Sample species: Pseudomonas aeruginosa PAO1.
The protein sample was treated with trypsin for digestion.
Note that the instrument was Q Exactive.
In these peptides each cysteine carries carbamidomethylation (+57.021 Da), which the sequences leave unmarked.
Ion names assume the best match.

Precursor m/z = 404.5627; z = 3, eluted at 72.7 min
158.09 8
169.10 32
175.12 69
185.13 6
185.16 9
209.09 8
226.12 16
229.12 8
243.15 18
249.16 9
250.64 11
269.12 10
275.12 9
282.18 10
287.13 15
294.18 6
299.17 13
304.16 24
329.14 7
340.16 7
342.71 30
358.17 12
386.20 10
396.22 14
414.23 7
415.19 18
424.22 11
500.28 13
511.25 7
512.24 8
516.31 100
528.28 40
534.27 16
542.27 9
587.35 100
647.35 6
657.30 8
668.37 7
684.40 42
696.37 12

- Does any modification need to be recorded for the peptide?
  No modification to report.

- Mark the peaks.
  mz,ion
175.12,y1 +R
304.16,y2 +E
516.31,y4 +IV
587.35,y5 +A
294.18,y5^2
684.40,y6 +P
342.71,y6^2
243.15,b2 +NK
358.17,b3 +D
415.19,b4 +G
528.28,b5 +I
696.37,b7 +PA
158.09,y1-NH3
287.13,y2-NH3
226.12,b2-NH3
340.16,b3-H2O
511.25,b5-NH3
396.22,b8-H2O^2
500.28,a5
668.37,a7
169.10,internal PA
185.13,internal AI
229.12,internal VE
282.18,internal IPA
414.23,internal KDGI

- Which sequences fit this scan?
  NKDGIPAIVER
Probability: 99%

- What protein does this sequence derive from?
  Large ribosomal subunit protein uL2 (rplB, Q9HWD8), residues 70 to 80.

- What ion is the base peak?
  Identity of m/z 516.31: y4 - the last 4 residues (IVER), charge 1+.